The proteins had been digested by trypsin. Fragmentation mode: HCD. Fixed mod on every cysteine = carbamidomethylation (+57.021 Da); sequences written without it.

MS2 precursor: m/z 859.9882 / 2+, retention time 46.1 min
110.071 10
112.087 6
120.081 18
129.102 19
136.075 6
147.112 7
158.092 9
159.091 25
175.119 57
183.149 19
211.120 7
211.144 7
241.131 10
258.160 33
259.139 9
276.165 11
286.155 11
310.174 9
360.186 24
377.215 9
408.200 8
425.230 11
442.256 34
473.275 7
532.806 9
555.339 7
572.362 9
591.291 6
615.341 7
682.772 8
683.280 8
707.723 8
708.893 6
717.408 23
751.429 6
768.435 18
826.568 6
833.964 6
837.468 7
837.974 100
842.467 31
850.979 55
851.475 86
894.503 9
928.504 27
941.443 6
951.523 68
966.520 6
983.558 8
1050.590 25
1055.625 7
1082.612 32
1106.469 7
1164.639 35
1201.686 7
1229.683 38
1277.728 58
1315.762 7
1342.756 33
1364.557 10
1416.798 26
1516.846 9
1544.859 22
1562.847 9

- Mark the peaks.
  175.119 y1 | 276.165 y2 | 377.215 y3 | 837.468 y7 | 894.503 y8 | 951.523 y9 | 1050.590 y10 | 1164.639 y11 | 1277.728 y12 | 717.408 y13++ | 286.155 b2 | 442.256 b3 | 555.339 b4 | 983.558 b9 | 1082.612 b10 | 1229.683 b11 | 615.341 b11++ | 1342.756 b12 | 1544.859 b14 | 158.092 y1-NH3 | 259.139 y2-NH3 | 360.186 y3-NH3 | 473.275 y4-NH3 | 1416.798 y13-NH3 | 708.893 y13-NH3++ | 425.230 b3-NH3 | 751.429 b6-NH3 | 966.520 b9-NH3 | 532.806 b10-H2O++ | 258.160 a2 | 1201.686 a11 | 850.979 precursor-H2O++ | 851.475 precursor-NH3++ | 112.087 R-NH3 immonium | 120.081 F immonium | 159.091 W immonium

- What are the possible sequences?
  WVRLNVGGTVFLTTR - 99%

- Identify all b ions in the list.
  b2, b3, b4, b9, b10, b11, b12 and b14.

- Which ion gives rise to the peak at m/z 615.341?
  The ion observed at m/z 615.341 is b11++. It represents the first 11 residues (WVRLNVGGTVF), charge 2+.

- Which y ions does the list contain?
  y1, y2, y3, y7, y8, y9, y10, y11, y12 and y13.